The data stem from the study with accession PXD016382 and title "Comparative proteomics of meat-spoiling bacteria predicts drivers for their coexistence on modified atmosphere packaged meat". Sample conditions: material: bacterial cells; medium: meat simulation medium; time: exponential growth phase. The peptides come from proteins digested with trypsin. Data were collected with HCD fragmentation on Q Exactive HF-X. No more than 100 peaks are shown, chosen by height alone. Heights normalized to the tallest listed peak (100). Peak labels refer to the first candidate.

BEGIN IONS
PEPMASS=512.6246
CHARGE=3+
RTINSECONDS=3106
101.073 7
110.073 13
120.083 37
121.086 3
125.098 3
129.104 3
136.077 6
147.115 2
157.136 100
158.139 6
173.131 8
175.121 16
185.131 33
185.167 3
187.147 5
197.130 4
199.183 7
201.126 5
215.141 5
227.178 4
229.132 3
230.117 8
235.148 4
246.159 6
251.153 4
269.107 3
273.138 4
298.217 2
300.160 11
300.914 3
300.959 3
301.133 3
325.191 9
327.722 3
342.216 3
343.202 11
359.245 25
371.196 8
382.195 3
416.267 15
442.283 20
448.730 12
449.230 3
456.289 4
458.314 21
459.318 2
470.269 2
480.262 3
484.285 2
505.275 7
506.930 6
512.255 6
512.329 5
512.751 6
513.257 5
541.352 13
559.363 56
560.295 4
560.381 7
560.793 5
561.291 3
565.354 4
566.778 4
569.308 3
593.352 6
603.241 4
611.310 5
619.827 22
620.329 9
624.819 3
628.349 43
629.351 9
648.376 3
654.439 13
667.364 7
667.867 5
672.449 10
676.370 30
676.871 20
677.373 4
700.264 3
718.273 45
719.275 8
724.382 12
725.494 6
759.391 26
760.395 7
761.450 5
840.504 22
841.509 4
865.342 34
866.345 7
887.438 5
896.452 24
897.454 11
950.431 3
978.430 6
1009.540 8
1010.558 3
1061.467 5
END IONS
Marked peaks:
  101.073 Q immonium
  110.073 H immonium
  157.136 a2
  158.139 a2+i
  175.121 y1
  185.131 b2
  187.147 internal LT-CO
  197.130 internal LT-H2O
  199.183 internal IL-CO
  215.141 internal LT
  227.178 internal IL
  230.117 internal TQ
  251.153 internal LH
  298.217 b3
  325.191 internal LTQ-H2O
  343.202 internal LTQ
  371.196 y6-H2O²⁺
  382.195 internal LHM
  416.267 y3
  448.730 y7²⁺
  449.230 y7²⁺+i
  456.289 internal ILTQ
  480.262 internal TQLH
  505.275 y8²⁺
  560.295 y9-H2O²⁺
  560.793 y9-H2O²⁺+i
  561.291 y9-H2O²⁺+2i
  569.308 y9²⁺
  611.310 y10-NH3²⁺
  619.827 y10²⁺
  620.329 y10²⁺+i
  628.349 y5
  629.351 y5+i
  667.364 y11-H2O²⁺
  667.867 y11-H2O²⁺+i
  676.370 y11²⁺
  676.871 y11²⁺+i
  677.373 y11²⁺+2i
  759.391 y6
  760.395 y6+i
  896.452 y7
  897.454 y7+i
  1009.540 y8
Likeliest peptide: AILTQLHMPDLQR [firm]
Molecular formula: C67H114N20O19S | Theoretical neutral mass: 1534.8290 Da | Error: +14.9 ppm | Intensity explained: 52% | Bond coverage: 9 of 12 | Neutral mass: 1534.852 Da | Stretches of unproven order: A1-I2, P9-D10, L11-Q12
Probable second peptide in the scan: ERSDDDFLTVIAR, 3+, precursor 512.93. Ions: y2 246.159, y3 359.245, y4 458.314, y5 559.363, b5 603.241, y6 672.449, b6 718.273, b7 865.342, b8 978.430